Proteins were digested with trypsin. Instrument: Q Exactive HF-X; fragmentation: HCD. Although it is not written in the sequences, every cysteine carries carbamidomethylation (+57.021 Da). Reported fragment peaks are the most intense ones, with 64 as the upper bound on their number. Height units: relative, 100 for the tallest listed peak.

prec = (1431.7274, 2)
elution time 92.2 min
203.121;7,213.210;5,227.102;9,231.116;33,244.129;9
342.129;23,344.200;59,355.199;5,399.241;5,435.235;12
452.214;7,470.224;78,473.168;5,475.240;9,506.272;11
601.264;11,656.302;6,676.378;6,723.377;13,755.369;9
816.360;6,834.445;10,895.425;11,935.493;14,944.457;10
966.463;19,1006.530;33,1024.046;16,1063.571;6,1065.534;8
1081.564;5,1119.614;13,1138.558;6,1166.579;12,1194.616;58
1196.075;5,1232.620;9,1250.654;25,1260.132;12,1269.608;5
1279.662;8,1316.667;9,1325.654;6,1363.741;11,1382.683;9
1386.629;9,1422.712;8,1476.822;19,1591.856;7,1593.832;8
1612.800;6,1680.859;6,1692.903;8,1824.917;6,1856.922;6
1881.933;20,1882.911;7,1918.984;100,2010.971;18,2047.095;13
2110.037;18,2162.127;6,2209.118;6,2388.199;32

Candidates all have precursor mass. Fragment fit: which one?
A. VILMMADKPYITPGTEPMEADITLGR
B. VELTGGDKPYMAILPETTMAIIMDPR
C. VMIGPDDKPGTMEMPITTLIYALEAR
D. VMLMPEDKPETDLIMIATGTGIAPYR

(D)
Matched b and y ions stand at 1 for A, 0 for B, 4 for C and 29 for D.

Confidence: firm, 99%
Fragment assignments:
435.235  y3
506.272  y4
676.378  y6
834.445  y8
935.493  y9
1006.530  y10
1119.614  y11
1250.654  y12
1363.741  y13
1476.822  y14
1591.856  y15
1692.903  y16
1918.984  y18
2047.095  y19
1024.046  y19^2
2162.127  y20
1081.564  y20^2
2388.199  y22
1194.616  y22^2
1260.132  y23^2
1316.667  y24^2
231.116  b2
344.200  b3
475.240  b4
816.360  b7
944.457  b8
1386.629  b12
1612.800  b14
1856.922  b16
203.121  a2
1422.712  parent-18^2
227.102  int(PE)
244.129  int(DK)
342.129  int(PED)
355.199  int(KPE)
470.224  int(PEDK)
473.168  int(MPED)
Likely interfering peptide: VDWPSAVVEGGSSGSGLLTVAGDGSYQLR [z=2] - b6 656.302, y6 723.377, b7 755.369, y8 895.425, y9 966.463, y10 1065.534, y11 1166.579, y12 1279.662, y16 1593.832, y17 1680.859, y19 1824.917, y20 1881.933, y21 2010.971, y22 2110.037, y23 2209.118